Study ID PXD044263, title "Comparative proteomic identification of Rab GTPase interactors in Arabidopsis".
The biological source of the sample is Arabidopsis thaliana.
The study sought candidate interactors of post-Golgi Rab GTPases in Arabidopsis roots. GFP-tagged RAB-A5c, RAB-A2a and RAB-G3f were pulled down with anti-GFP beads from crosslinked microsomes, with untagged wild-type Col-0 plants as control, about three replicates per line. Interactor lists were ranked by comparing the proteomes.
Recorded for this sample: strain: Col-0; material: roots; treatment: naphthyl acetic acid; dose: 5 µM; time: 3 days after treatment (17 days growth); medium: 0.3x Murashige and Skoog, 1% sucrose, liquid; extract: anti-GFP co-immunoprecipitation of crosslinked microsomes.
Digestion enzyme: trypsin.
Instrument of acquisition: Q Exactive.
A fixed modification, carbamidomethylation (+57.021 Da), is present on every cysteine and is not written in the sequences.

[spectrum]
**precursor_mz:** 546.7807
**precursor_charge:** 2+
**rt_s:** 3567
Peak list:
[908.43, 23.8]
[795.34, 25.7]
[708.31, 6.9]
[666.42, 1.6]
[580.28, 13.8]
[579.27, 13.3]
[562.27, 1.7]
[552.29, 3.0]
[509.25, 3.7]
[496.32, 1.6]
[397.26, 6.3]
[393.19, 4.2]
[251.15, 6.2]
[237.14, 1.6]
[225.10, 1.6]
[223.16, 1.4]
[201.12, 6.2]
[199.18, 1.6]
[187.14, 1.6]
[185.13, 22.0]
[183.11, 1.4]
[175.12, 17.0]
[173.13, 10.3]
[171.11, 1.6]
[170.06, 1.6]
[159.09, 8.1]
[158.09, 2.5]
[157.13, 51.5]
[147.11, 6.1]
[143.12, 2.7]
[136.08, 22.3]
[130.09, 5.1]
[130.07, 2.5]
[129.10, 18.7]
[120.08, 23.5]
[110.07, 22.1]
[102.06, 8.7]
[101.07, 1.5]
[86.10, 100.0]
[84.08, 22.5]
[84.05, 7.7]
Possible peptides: {"AILSEWSMR": "firm, 99%"}
Formula: C48H77N13O14S | Theoretical neutral mass: 1091.5434 Da | Bond coverage: 6 of 8 | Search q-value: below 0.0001 | Neutral mass: 1091.547 Da | Residues the ladder does not order: A1-I2, S7-M8
Peak labels: 84.05 (immonium E-H2O), 86.10 (immonium L/I), 102.06 (immonium E), 157.13 (a2), 158.09 (y1-NH3), 159.09 (immonium W), 173.13 (LS-CO internal), 175.12 (y1), 183.11 (LS-H2O internal), 185.13 (b2), 201.12 (LS internal), 393.19 (y3), 579.27 (y4), 708.31 (y5), 795.34 (y6), 908.43 (y7)
Another precursor seems to contribute: HSGVGAAVEYAVVHLK, 3+, precursor 546.30. Ions: 147.11 (y1), 225.10 (b2), 397.26 (y3), 496.32 (y4), 509.25 (b6), 580.28 (b7)